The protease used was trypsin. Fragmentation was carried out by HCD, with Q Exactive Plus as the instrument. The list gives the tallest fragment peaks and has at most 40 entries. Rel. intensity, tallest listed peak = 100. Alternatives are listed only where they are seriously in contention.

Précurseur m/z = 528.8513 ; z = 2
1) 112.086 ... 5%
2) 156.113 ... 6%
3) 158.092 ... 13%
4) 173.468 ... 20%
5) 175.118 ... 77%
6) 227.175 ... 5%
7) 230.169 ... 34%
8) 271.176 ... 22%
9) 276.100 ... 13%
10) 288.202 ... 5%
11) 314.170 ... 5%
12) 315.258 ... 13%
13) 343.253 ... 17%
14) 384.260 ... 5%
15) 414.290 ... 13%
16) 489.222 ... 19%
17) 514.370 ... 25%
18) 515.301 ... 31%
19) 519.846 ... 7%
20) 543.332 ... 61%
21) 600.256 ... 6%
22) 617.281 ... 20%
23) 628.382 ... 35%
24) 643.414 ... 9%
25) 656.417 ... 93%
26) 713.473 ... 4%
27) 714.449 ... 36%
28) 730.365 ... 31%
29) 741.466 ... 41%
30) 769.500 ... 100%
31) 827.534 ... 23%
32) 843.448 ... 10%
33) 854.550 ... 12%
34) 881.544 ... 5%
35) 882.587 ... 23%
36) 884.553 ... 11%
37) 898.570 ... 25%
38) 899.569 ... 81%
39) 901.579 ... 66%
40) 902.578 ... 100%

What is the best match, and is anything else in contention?
(tmt)-LAELLLR - 99%

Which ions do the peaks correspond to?
112.086 = imm(R-NH3), 158.092 = y1-NH3, 175.118 = y1, 227.175 = internal LL, 230.169 = cleaved tag, 271.176 = y2-NH3, 288.202 = y2, 314.170 = internal AEL, 315.258 = a1, 343.253 = b1, 384.260 = y3-NH3, 414.290 = b2, 514.370 = y4, 519.846 = p-H2O 2+, 543.332 = b3, 643.414 = y5, 656.417 = b4, 714.449 = y6, 769.500 = b5, 882.587 = b6

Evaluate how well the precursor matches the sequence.
Error -2.4 ppm vs. calculated m/z 528.8526.